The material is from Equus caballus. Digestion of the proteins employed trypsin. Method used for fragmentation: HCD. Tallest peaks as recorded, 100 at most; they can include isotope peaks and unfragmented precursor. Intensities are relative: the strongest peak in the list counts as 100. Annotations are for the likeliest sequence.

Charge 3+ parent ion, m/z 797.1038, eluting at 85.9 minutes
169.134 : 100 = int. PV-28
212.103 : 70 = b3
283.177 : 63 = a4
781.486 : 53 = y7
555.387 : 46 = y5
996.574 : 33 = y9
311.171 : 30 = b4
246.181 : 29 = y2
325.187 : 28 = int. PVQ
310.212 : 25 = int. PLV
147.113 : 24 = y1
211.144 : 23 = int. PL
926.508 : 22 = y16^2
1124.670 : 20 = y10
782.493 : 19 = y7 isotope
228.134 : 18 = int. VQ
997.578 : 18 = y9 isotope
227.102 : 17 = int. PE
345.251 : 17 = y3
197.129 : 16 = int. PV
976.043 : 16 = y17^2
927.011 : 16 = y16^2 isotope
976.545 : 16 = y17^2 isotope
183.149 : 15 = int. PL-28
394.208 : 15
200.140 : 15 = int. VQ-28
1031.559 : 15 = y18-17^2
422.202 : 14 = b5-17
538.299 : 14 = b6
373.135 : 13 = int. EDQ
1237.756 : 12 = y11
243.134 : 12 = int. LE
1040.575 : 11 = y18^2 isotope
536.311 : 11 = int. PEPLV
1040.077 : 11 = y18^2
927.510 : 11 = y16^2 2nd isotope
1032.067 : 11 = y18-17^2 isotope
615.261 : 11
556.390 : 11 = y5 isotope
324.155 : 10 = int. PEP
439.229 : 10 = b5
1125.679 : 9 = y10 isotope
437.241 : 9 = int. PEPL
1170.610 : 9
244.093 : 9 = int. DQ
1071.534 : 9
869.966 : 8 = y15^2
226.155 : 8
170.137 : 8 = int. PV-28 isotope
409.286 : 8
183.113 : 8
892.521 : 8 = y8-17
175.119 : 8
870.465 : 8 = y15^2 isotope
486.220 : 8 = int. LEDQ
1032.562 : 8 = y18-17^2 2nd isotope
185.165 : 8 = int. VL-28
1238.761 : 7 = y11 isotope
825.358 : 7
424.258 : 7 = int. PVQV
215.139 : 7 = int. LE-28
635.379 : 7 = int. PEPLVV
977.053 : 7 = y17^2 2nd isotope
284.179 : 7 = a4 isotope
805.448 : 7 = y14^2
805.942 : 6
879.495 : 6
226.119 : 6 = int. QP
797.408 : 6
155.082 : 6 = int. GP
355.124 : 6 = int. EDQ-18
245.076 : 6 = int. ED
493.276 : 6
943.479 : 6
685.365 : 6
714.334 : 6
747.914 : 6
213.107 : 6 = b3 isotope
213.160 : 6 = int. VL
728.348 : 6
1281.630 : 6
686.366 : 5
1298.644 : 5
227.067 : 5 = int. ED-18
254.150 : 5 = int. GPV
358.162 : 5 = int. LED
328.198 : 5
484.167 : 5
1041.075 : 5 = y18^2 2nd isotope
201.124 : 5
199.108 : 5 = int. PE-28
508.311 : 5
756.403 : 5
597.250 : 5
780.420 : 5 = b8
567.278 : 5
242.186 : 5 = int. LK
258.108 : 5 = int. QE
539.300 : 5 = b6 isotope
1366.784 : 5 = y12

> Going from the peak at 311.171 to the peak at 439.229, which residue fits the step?
Peak-to-peak difference 128.058; matches glutamine (Q), residue mass 128.059.

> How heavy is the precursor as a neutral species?
In daltons, 2388.290, from (m/z − 1.00728) × 3.

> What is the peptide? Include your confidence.
1) GGPVQVLEDQELKSQPEPLVVK	99%

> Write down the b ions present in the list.
b3, b4, b5, b6 and b8.

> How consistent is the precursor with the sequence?
The computed m/z is 797.1040; the error is therefore -0.2 ppm.

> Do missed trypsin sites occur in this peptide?
The number of missed sites is 1: after K13.

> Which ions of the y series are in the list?
y1, y2, y3, y5, y7, y9, y10, y11, y12, y14, y15, y16, y17 and y18.